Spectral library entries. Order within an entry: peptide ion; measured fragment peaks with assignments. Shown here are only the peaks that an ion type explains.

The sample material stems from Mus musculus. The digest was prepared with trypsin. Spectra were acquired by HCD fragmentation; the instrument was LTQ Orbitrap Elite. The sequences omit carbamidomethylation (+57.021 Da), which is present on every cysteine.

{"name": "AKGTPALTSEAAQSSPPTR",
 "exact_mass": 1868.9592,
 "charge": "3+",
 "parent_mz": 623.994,
 "mz": [169.098, 175.119, 235.639, 373.220, 377.694, 453.245, 470.271, 526.296, 557.304, 639.381, 644.335, 755.369, 772.392, 843.431, 914.459, 956.505, 1027.541, 1098.570],
 "intensity": [11, 13, 24, 20, 15, 15, 93, 12, 51, 15, 100, 16, 50, 26, 18, 19, 15, 14],
 "ion": ["int PA", "y1+", "y4++", "y3+", "y7-H2O++", "y4-NH3+", "y4+", "b6+", "y5+", "b7+", "y6+", "y7-NH3+", "y7+", "y8+", "y9+", "b10+", "b11+", "b12+"]}
Confidence in the match: 99%

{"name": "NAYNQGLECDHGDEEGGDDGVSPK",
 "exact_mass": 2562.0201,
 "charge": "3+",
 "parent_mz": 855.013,
 "mz": [129.102, 136.076, 147.112, 158.092, 186.087, 226.155, 243.108, 244.165, 278.113, 331.197, 349.150, 487.287, 602.314, 831.383, 892.834, 901.841, 958.382, 986.893, 1042.413, 1089.466, 1099.429, 1107.942, 1189.479, 1261.516],
 "intensity": [23, 100, 16, 84, 73, 16, 14, 75, 18, 61, 65, 50, 22, 22, 12, 21, 14, 60, 32, 13, 14, 34, 18, 23],
 "ion": ["y1-H2O+", "imm. Y", "y1+", "a2+", "b2+", "y2-H2O+", "int NQ", "y2+", "int YN", "y3+", "b3+", "y5+", "y6+", "y9+", "y17-H2O++", "y17++", "y18++", "y19++", "y20-NH3++", "y11+", "y21-NH3++", "y21++", "y22++", "y13+"]}
Confidence in the match: 99%